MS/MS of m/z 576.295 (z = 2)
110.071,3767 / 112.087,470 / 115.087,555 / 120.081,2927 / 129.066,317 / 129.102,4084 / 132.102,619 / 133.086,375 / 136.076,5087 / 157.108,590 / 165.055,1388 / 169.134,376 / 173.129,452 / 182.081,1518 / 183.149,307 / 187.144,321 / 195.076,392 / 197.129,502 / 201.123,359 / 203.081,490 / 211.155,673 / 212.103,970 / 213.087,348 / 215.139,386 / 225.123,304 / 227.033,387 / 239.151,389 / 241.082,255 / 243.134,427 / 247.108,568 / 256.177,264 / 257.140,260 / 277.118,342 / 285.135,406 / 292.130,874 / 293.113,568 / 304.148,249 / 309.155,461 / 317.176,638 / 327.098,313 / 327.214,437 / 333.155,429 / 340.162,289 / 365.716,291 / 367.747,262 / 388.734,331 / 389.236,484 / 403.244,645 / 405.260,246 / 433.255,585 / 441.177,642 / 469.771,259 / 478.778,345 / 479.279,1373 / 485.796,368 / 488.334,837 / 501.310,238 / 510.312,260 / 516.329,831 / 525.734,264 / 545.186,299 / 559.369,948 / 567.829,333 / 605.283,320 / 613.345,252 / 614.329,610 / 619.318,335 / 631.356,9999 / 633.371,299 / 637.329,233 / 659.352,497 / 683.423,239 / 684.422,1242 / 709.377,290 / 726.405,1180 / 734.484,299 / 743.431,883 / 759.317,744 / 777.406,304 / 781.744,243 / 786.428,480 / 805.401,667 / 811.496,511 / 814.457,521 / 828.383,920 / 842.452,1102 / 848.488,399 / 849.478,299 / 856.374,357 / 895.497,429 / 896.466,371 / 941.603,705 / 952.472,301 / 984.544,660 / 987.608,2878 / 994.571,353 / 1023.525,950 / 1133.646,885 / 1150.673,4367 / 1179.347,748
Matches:
1) RVFLDPNQY (0.99)
Formula: C53H78N14O15 | Intensity explained: 34% | Protein's organism: Homo sapiens | Precursor neutral mass: 1150.575 Da | Order taken from the database: R1-V2, P6-N7
Assigned peaks: y1 182.08, b2 256.18, b3 403.24, b4 516.33, b5 631.36, b7 842.45, y2-H2O 292.13, y2-NH3 293.11, b2-NH3 239.15, b5-H2O 613.35, b5-NH3 614.33, a4 488.33, a7 814.46, int(PNQ) 340.16, Imm-R-NH3 112.09, Imm-F 120.08, Imm-Y 136.08

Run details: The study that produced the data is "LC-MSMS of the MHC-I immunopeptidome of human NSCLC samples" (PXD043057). Species: Homo sapiens. Sample conditions: material: lung tumor tissue; clinical group: non-small cell lung carcinoma; extract: MHC class I immunoprecipitation (W6/32), eluted peptides. Protease treatment was omitted before the peptides were measured. The data come from orbitrap.